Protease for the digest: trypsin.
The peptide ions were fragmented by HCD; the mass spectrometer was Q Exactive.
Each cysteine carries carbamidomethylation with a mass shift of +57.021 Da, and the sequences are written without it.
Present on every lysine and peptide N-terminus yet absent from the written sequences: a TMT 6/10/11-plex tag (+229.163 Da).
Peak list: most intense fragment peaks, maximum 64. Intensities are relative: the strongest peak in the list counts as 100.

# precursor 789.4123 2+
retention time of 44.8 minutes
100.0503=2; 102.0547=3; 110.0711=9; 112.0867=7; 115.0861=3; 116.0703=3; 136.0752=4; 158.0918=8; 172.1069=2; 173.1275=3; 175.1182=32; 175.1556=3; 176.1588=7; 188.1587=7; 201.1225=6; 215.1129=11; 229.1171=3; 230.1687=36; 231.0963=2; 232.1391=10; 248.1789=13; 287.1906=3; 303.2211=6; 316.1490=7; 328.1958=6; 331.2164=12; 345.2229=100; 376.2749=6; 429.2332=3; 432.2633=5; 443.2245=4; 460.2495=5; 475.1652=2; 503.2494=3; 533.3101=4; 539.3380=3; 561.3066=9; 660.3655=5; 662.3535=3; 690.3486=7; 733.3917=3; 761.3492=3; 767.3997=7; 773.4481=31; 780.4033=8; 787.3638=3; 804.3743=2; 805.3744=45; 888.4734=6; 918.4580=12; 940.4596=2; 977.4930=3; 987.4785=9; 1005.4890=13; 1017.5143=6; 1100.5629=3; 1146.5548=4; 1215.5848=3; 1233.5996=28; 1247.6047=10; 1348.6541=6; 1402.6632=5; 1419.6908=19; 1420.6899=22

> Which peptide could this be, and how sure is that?
TTEEDLSIDIGR
Estimated probability: 99%

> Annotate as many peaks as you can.
102.0547 [immonium E]; 112.0867 [immonium R-NH3]; 158.0918 [y_1-NH3]; 173.1275 [LS-CO internal]; 175.1182 [y_1]; 201.1225 [LS internal]; 215.1129 [y_2-NH3]; 229.1171 [DL internal]; 230.1687 [cleaved tag]; 231.0963 [TE internal]; 232.1391 [y_2]; 303.2211 [a_1]; 316.1490 [DLS internal]; 328.1958 [y_3-NH3]; 331.2164 [b_1]; 345.2229 [y_3]; 429.2332 [DLSI internal]; 432.2633 [b_2]; 443.2245 [y_4-NH3]; 460.2495 [y_4]; 475.1652 [TEED internal]; 533.3101 [a_3]; 561.3066 [b_3]; 660.3655 [y_6]; 662.3535 [a_4]; 690.3486 [b_4]; 773.4481 [y_7]; 780.4033 [precursor-H2O++]; 787.3638 [b_5-H2O]; 805.3744 [b_5]; 888.4734 [y_8]; 918.4580 [b_6]; 977.4930 [a_7]; 987.4785 [b_7-H2O]; 1005.4890 [b_7]; 1017.5143 [y_9]; 1100.5629 [b_8-H2O]; 1146.5548 [y_10]; 1215.5848 [b_9-H2O]; 1233.5996 [b_9]; 1247.6047 [y_11]